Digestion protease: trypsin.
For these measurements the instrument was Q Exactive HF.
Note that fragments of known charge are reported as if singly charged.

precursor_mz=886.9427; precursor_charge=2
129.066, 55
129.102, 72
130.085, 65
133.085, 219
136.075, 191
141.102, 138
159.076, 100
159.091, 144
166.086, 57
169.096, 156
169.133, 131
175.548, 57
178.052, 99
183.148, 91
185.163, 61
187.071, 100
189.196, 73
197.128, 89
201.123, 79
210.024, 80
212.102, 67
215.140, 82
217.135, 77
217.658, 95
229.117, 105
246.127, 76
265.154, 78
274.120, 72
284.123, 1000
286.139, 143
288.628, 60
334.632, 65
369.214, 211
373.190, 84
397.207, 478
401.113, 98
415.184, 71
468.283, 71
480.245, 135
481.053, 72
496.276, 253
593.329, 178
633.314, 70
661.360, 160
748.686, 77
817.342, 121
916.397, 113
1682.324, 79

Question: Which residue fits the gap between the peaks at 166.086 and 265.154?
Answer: Gap 99.068: valine (V), residue mass 99.068.

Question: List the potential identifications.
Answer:
1) DAVEEC[Carbamidomethyl]LVPVPADLVF: 0.99

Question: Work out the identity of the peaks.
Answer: 166.09 y1; 265.15 y2; 661.36 y6; 187.07 b2; 286.14 b3; 415.18 b4; 817.34 b7; 916.40 b8; 159.08 a2

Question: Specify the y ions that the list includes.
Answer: y1, y2 and y6.

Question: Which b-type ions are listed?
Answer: b2, b3, b4, b7 and b8.

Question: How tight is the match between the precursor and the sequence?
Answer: The deviation from the calculated m/z of 886.9424 is +0.3 ppm.